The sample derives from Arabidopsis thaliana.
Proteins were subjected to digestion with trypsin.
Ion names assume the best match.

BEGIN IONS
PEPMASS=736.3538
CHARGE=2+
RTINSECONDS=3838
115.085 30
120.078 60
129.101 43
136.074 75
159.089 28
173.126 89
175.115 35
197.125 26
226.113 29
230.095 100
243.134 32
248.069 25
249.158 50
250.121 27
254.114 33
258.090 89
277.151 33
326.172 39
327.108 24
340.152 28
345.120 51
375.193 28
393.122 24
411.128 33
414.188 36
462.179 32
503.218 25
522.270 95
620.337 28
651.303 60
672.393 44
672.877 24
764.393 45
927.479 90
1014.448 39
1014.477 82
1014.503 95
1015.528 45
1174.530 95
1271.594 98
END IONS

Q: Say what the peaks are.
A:
| m/z | ion |
|---|---|
| 375.193 | y3 |
| 522.270 | y4 |
| 651.303 | y5 |
| 764.393 | y6 |
| 1014.477 | y8 |
| 1174.530 | y9 |
| 1271.594 | y10 |
| 173.126 | a2 |
| 345.120 | internal PC(+57.02)S |
| 136.074 | immonium Y |

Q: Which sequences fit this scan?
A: SIPC(+57.02)SYIEFAER
P(correct): 0.99

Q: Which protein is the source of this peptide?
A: 2-oxoadipate dioxygenase/decarboxylase, chloroplastic (At1g07040, Q9LMJ7), residues 315 to 326.

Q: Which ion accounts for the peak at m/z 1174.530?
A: The ion at m/z 1174.530 is y9, corresponding to the last 9 residues (CSYIEFAER), charge 1+.

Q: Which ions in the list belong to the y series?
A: y3, y4, y5, y6, y8, y9 and y10.